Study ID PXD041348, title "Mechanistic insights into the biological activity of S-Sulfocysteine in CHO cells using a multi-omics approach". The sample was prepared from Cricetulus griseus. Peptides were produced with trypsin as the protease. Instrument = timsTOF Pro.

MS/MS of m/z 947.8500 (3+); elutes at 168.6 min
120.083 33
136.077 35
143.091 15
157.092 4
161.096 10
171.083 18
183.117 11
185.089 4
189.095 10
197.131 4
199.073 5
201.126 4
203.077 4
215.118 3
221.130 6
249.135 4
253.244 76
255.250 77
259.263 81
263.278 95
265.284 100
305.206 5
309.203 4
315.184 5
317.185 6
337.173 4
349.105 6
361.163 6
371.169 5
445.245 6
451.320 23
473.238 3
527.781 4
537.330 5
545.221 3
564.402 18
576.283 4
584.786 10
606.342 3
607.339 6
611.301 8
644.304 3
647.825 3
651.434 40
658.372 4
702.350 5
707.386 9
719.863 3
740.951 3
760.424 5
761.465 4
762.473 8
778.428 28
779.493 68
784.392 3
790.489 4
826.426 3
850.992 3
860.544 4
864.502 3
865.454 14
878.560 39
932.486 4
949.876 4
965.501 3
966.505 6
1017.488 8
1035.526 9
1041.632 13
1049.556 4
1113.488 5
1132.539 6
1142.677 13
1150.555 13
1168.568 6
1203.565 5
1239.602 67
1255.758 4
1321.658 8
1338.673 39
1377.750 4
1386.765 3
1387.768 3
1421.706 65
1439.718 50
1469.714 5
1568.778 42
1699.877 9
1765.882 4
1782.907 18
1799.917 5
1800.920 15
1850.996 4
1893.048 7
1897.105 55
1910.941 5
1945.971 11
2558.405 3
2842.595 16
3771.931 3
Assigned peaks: imm(F) at 120.083; imm(Y) at 136.077; y1 at 451.320; y2 at 564.402; b3 at 606.342; y3 at 651.434; b4 at 707.386; b5-H2O at 760.424; y4-NH3 at 762.473; b5 at 778.428; y4 at 779.493; y5-H2O at 860.544; b6 at 865.454; y5 at 878.560; b7 at 966.505; b8-H2O at 1035.526; y6 at 1041.632; y7 at 1142.677; b9-H2O at 1150.555; b9 at 1168.568; b10 at 1239.602; y8 at 1255.758; b11 at 1338.673; b12-H2O at 1421.706; b12 at 1439.718; b13-H2O at 1568.778; b14 at 1699.877; b15-H2O at 1782.907; b15 at 1800.920; b16-H2O at 1945.971
Candidate: [TMTpro]-SVDTASTSDAVTFITYVQSLK[TMTpro]
P(correct): 99%
Mods: a TMTpro tag on the N-terminus and a TMTpro tag on K21; Elemental formula: C114[13C]14H207N25[15N]4O42; Monoisotopic mass: 2840.5305 Da; Explained intensity: 46%; Neutral mass: 2840.528 Da; Cleavage: one end was not made by the enzyme